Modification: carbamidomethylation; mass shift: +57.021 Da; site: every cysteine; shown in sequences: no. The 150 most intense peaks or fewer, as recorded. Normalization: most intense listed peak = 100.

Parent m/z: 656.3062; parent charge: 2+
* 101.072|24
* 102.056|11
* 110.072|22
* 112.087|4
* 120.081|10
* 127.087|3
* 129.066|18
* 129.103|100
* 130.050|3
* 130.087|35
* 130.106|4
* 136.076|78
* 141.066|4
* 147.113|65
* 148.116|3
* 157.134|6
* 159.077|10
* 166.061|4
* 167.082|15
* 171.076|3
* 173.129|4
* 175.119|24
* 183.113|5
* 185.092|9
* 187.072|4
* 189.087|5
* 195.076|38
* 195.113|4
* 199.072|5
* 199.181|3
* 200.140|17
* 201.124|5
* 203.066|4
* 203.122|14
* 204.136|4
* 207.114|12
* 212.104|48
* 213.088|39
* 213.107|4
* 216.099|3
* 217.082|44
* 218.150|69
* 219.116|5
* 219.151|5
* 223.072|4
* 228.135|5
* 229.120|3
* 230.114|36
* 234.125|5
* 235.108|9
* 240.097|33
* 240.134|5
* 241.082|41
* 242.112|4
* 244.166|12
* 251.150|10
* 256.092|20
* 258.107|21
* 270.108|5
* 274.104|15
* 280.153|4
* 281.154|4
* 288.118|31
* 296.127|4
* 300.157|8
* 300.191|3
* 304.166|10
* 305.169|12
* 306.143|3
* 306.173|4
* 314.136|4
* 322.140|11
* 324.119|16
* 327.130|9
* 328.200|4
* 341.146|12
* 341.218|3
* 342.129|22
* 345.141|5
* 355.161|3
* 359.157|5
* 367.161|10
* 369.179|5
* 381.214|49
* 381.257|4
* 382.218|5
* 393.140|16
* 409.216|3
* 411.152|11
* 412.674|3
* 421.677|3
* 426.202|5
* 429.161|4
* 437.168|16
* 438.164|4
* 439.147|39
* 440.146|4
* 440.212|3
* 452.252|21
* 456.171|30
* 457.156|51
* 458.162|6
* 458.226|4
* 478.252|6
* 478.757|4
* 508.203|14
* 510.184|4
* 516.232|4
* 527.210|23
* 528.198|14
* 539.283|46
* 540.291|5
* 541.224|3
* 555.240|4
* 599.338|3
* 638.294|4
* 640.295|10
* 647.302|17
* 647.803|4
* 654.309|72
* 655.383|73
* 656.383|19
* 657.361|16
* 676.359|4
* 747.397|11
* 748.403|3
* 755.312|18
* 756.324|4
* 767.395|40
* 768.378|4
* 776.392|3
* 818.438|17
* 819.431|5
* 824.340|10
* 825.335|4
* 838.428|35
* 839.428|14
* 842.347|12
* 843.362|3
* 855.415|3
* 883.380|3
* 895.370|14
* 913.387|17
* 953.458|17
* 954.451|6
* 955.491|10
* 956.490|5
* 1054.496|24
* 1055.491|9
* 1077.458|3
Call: QETDAIDSAYAK, probability 0.99
Mods: none; Monoisotopic mass: 1310.5990 Da; Matched intensity: 60%; Backbone bonds with an ion: 10 of 11; Organism: Neurospora crassa; Measured neutral mass: 1310.598 Da; Order not fixed by the main ion series: Q1-E2
Ions assigned: 101.072 a1+, 102.056 E immonium, 129.103 y1-H2O+, 130.087 y1-NH3+, 130.106 y1-H2O+ isotope, 136.076 Y immonium, 141.066 int(SA-H2O), 147.113 y1+, 148.116 y1+ isotope, 159.077 int(SA), 187.072 int(DA), 189.087 int(TD-CO), 199.072 int(TD-H2O), 200.140 y2-H2O+, 201.124 y2-NH3+, 203.066 int(DS), 207.114 int(AY-CO), 217.082 int(TD), 218.150 y2+, 219.151 y2+ isotope, 229.120 int(ID), 230.114 a2+, 235.108 int(AY), 240.097 b2-H2O+, 241.082 b2-NH3+, 256.092 int(DSA-H2O), 258.107 b2+, 270.108 int(TDA-H2O), 274.104 int(DSA), 288.118 int(TDA), 300.157 int(DAI), 306.143 int(AYA), 322.140 int(SAY), 341.146 b3-H2O+, 342.129 b3-NH3+, 359.157 b3+, 381.214 y3+, 382.218 y3+ isotope, 437.168 int(DSAY), 452.252 y4+, 456.171 b4-H2O+, 457.156 b4-NH3+, 458.162 b4-NH3+ isotope, 527.210 b5-H2O+, 528.198 b5-NH3+, 539.283 y5+, 540.291 y5+ isotope, 640.295 b6-H2O+, 647.302 precursor-H2O++, 647.803 precursor-H2O++ isotope, 654.309 y6+, 767.395 y7+, 838.428 y8+, 839.428 y8+ isotope, 842.347 b8-H2O+, 913.387 b9-H2O+, 953.458 y9+

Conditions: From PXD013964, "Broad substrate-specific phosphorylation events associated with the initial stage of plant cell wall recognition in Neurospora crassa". The sample was sourced from Neurospora crassa. Conditions of this sample: strain: FGSC 2489; genotype: wild type; medium: Vogel's salts, pre-grown on 2% sucrose; treatment: D-galacturonic acid + L-rhamnose; dose: 1 mM each; time: 2 minute. Proteins were subjected to digestion with trypsin. Data acquired on Q Exactive.